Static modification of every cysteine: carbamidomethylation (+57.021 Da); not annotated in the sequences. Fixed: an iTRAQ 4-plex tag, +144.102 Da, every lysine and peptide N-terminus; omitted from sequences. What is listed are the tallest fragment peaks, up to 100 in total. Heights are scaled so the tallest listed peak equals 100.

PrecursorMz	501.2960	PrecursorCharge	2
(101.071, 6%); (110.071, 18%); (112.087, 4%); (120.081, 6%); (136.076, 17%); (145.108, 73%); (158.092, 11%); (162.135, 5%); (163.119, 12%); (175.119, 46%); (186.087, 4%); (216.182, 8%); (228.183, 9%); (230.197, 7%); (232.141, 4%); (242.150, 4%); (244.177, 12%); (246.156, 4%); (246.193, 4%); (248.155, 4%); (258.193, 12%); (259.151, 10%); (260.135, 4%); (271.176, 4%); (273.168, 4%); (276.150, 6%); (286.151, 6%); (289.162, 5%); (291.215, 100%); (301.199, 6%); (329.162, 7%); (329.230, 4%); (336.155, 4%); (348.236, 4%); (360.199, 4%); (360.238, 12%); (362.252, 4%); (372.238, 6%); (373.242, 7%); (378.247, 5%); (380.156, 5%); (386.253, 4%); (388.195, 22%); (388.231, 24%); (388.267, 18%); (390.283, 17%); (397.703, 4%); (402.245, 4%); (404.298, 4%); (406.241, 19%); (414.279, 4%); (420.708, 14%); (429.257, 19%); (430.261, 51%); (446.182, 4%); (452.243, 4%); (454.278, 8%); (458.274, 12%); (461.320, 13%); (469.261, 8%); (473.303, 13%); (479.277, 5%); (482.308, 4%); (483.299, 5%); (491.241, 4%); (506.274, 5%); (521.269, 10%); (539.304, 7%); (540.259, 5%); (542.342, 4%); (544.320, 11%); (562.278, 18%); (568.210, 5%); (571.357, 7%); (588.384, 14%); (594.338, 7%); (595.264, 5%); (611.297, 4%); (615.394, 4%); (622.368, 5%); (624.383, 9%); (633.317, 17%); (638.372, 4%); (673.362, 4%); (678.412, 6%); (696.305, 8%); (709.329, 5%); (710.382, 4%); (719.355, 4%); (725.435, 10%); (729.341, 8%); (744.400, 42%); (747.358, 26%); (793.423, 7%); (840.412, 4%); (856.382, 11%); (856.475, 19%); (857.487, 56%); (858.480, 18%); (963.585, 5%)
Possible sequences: {"IAELQQR": "good, 90%"}
Mods: only the fixed ones
Elemental formula: C40[13C]3H76N13[15N]O13
Mass error: -1.3 ppm
Matched intensity: 21%
Cleavages seen: 5 of 6
Organism: Mus musculus
Measured neutral mass: 1000.577 Da
Stretches of unproven order: none
Fragment assignments: 101.071 immonium Q, 112.087 immonium R-NH3, 145.108 cleaved tag, 158.092 y1-NH3, 175.119 y1, 230.197 a1, 258.193 b1, 286.151 y2-NH3, 329.230 b2, 458.274 b3, 544.320 y4, 571.357 b4, 673.362 y5, 744.400 y6

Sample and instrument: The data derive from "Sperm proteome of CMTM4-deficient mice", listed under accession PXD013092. The biological source of the sample is Mus musculus. Recorded for this sample: material: sperm; itraq mix: Cmtm4 knockout and wild type. The proteins underwent trypsin digestion. Acquisition instrument: Q Exactive.